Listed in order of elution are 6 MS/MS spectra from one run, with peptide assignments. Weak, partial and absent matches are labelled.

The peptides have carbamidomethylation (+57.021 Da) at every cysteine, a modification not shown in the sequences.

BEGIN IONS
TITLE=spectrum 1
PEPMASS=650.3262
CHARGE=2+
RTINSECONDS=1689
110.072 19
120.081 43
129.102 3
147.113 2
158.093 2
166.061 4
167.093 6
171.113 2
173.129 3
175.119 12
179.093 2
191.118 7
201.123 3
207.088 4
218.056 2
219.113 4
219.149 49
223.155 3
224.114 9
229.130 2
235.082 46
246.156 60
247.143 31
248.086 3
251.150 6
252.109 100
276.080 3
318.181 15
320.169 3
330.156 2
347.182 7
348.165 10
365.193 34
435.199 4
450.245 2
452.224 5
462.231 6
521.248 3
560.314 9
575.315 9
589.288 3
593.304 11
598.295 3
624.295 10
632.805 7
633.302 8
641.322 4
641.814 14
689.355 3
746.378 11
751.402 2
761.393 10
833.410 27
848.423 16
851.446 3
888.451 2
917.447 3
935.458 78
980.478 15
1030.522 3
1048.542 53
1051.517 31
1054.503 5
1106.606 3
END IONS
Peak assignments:
175.119,y1
246.156,y2
462.231,y4
575.315,y5
761.393,y6
848.423,y7
935.458,y8
1048.542,y9
593.304,y10^2
252.109,b2
365.193,b3
452.224,b4
1054.503,b9
158.093,y1-17
229.130,y2-17
917.447,y8-18
1030.522,y9-18
235.082,b2-17
347.182,b3-18
348.165,b3-17
435.199,b4-17
521.248,b5-18
224.114,a2
641.322,precursor-18^2
641.814,precursor-17^2
173.129,int. LS-28
201.123,int. LS
223.155,int. HL-28
251.150,int. HL
110.072,immonium H
Match: NHLSSWLTDAR
Confidence: 99%
Protein match: Ras-related protein Rab-14 (RAB14, P61106) | Location: 100-110 | Protein's organism: Homo sapiens

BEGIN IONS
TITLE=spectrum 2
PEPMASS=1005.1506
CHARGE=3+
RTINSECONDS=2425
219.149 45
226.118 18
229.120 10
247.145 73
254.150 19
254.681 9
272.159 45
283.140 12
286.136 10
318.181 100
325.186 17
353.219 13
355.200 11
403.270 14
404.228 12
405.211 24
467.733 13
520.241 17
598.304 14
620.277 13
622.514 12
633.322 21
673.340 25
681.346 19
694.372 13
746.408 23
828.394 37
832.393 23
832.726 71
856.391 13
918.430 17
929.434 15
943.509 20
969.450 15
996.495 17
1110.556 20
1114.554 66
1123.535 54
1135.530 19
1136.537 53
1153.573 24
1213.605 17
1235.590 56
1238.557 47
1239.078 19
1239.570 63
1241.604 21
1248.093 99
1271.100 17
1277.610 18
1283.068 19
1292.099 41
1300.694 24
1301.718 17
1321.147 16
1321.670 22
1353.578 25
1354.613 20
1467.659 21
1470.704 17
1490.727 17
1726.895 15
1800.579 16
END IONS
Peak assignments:
404.228,y3
828.394,y6
929.434,y7
1123.535,y9
1238.557,y10
1353.578,y11
1135.530,y20^2
1292.099,y23^2
247.145,b2
318.181,b3
1239.570,y22-18^2
1283.068,y23-18^2
219.149,a2
254.150,int. ALS-18
272.159,int. ALS
Match: FVALSPQ(+0.98)GTAQGELFLDDGHTFNYQTR
Confidence: 60%
Also possible: FVALSPQGTAQGELFLDDGHTFNYQTR with an M+1 precursor [30%]
A deamidated peptide is hard to tell from a heavier isotope of the unmodified one.
Protein match: Neutral alpha-glucosidase AB (GANAB, Q14697) | Location: 831-857 | Protein's organism: Homo sapiens

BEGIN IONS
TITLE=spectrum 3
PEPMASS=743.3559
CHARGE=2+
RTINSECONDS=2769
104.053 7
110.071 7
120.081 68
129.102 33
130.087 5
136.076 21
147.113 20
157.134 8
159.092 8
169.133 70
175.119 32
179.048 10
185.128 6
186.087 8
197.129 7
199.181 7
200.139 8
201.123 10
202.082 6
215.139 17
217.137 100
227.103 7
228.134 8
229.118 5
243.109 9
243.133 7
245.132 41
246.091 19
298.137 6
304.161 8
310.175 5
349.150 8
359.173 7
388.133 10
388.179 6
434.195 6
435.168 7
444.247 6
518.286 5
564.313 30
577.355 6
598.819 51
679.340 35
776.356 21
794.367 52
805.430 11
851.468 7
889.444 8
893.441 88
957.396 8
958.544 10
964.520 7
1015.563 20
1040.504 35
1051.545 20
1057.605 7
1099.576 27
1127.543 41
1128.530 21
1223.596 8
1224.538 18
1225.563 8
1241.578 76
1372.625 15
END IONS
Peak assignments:
175.119,y1
304.161,y2
564.313,y4
679.340,y5
794.367,y6
893.441,y7
1040.504,y8
1127.543,y9
1241.578,y10
1372.625,y11
245.132,b2
359.173,b3
776.356,y6-18
217.137,a2
201.123,int. DI-28
202.082,int. NS
229.118,int. DI
246.091,int. MN
349.150,int. NSF
104.053,immonium M
120.081,immonium F
Match: IMNSFVN(+0.98)DIFER
Confidence: 99%

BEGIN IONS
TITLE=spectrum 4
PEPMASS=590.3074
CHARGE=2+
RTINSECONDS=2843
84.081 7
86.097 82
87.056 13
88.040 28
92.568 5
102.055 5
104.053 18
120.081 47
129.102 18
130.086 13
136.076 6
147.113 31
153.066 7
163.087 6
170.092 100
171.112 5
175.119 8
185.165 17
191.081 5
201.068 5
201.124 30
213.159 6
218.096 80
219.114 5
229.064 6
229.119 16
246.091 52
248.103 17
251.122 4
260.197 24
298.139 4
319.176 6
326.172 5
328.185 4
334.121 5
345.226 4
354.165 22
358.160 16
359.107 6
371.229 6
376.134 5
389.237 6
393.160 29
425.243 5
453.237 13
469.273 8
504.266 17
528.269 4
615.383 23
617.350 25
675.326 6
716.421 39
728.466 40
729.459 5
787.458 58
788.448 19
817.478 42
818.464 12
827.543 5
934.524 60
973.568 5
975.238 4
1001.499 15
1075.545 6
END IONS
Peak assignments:
147.113,y1
260.197,y2
389.237,y3
504.266,y4
617.350,y5
716.421,y6
787.458,y7
934.524,y8
246.091,b2
393.160,b3
129.102,y1-18
130.086,y1-17
371.229,y3-18
229.064,b2-17
376.134,b3-17
87.056,a1
218.096,a2
171.112,int. AV
185.165,int. VL-28
201.124,int. LD-28
213.159,int. VL
219.114,int. FA
229.119,int. LD
328.185,int. VLD
358.160,int. LDE
84.081,immonium K-17
86.097,immonium L/I
88.040,immonium D
102.055,immonium E
104.053,immonium M
120.081,immonium F
Match: NMFAVLDELK
Confidence: 99%

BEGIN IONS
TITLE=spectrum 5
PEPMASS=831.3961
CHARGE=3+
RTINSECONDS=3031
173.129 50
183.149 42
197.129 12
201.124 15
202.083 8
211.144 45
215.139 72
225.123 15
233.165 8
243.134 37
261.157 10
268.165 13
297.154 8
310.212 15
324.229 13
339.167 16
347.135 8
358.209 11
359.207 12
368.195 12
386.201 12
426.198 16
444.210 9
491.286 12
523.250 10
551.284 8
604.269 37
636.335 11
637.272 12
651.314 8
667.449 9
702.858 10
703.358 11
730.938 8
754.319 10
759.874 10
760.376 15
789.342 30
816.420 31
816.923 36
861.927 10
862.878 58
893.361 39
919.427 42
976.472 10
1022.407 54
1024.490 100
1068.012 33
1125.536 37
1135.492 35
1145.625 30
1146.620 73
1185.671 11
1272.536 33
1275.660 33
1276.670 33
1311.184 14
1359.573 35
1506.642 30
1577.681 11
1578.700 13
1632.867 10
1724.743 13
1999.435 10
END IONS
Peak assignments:
604.269,y6
893.361,y9
1022.407,y10
1135.492,y11
1272.536,y12
1359.573,y13
1506.642,y14
1577.681,y15
789.342,y15^2
1724.743,y16
862.878,y16^2
919.427,y17^2
1024.490,y19^2
1068.012,y20^2
243.134,b2
444.210,b4
225.123,b2-18
339.167,b3-18
426.198,b4-18
523.250,b5-18
636.335,b6-18
215.139,a2
183.149,int. PI-28
202.083,int. NS
211.144,int. PI
324.229,int. PIL
Match: ELNSPILFAFSHLESSDGEAGRD with an M+1 precursor
Confidence: 90%
Protein match: Adhesion G protein-coupled receptor E5 (ADGRE5, P48960) | Location: 457-479 | Protein's organism: Homo sapiens

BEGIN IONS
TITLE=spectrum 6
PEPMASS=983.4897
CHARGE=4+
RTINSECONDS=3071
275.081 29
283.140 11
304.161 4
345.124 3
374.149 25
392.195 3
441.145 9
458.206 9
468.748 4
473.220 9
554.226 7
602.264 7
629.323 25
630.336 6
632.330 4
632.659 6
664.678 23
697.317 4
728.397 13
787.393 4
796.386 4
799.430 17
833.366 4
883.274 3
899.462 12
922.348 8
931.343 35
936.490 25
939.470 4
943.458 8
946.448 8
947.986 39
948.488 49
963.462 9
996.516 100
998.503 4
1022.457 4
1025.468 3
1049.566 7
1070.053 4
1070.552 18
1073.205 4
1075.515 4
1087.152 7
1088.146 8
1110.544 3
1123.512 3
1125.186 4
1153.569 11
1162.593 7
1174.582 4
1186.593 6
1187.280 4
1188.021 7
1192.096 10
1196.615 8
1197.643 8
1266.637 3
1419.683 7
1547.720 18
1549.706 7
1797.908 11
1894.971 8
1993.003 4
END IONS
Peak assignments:
304.161,y2
629.323,y5
728.397,y6
799.430,y7
936.490,y8
468.748,y8^2
1049.566,y9
1797.908,y15
899.462,y15^2
1894.971,y16
947.986,y16^2
632.330,y16^3
996.516,y17^2
664.678,y17^3
1070.053,y18^2
1192.096,y20^2
275.081,b2
374.149,b3
473.220,b4
602.264,b5
1547.720,b13
939.470,y16-17^2
392.195,int. PFF
697.317,int. PPPEEF
632.659,y16^3 iso1
948.488,y16^2 iso1
1070.552,y18^2 iso1
Match: NCVVELNFGQKEEPFFPPPEEFVFIHAVPVEER with an M+1 precursor
Confidence: 90%
Protein match: Heterogeneous nuclear ribonucleoprotein U-like protein 2 (HNRNPUL2, Q1KMD3) | Location: 407-439 | Protein's organism: Homo sapiens

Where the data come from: The sample was prepared from Homo sapiens. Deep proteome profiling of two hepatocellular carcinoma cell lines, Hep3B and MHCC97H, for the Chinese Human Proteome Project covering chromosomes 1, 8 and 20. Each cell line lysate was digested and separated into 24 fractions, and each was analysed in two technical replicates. Experimental condition: run type: fraction series; strain: Hep3B; material: cells; health: hepatocellular carcinoma; method: Q Exactive, data-dependent LC-MS/MS; fraction: fraction 11. Fragmentation used: HCD.